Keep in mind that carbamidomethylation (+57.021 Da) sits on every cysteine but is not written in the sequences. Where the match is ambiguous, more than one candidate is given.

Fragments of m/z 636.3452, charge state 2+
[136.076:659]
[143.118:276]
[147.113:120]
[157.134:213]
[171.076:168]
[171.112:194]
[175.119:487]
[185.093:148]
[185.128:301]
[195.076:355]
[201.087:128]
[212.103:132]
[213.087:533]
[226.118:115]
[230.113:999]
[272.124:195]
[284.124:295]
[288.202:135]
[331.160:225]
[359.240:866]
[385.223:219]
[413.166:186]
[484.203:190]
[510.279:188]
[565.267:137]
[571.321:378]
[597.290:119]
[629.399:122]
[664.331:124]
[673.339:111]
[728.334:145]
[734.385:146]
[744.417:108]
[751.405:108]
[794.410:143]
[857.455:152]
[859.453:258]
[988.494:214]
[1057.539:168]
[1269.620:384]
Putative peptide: GLLEN[Deamidated]DIIVER, probability 99%
Mods: deamidation on N5
Formula: C55H94N14O20
Mass error: -0.8 ppm
Share of listed intensity explained: 19%
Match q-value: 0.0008
From protein: FAD assembly factor SdhE (Rmet_2482, Q1LKG7)
Protein positions: 41-51
Species: Cupriavidus metallidurans
Order not shown by the fragments: G1-L2, I7-E10
Fragment annotation:
175.119 → y1 +R
629.399 → y5
744.417 → y6 +D
859.453 → y7 +N[Deamidated]
988.494 → y8 +E
171.112 → b2 +GL
385.223 → y3-18
143.118 → a2

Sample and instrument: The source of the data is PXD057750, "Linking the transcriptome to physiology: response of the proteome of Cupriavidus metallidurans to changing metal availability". Organism: Cupriavidus metallidurans CH34. Experimental condition: medium: Tris-buffered mineral salt medium with sodium gluconate. Digestion was done with trypsin. Fragment spectra were generated by HCD and measured on Orbitrap Exploris 480.